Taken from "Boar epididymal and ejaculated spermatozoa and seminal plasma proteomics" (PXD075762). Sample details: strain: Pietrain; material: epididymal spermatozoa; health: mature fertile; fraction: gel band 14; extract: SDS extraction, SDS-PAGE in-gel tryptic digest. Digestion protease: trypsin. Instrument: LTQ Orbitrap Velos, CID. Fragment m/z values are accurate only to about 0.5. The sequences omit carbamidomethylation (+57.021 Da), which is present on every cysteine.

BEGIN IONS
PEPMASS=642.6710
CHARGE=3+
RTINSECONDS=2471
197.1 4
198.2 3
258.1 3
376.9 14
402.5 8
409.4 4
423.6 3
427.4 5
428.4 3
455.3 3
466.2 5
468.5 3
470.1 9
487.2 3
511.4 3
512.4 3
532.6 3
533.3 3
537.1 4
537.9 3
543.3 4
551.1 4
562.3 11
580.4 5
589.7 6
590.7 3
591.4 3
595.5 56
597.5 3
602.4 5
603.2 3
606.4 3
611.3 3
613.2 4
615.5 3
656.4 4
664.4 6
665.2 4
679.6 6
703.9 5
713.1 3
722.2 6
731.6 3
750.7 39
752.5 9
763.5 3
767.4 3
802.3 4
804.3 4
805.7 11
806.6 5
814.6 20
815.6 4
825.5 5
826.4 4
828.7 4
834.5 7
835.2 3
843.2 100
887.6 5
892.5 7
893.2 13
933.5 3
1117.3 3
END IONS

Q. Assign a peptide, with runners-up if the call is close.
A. AAVGQGDFSLLDHRGQVR
How sure: almost certain, 99%
Lower-ranked matches: none

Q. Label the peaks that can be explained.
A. 376.9 -> y6^2, 402.5 -> y3, 409.4 -> b5-18, 427.4 -> b5, 595.5 -> y16^3, 597.5 -> y5-18, 615.5 -> y5, 722.2 -> y12^2, 750.7 -> y13^2, 752.5 -> y6, 805.7 -> y14-18^2, 814.6 -> y14^2, 843.2 -> y15^2

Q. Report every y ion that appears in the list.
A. y3, y5, y6, y12, y13, y14, y15 and y16.

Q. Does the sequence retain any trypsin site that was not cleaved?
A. The chain stayed uncut after R14, which makes 1.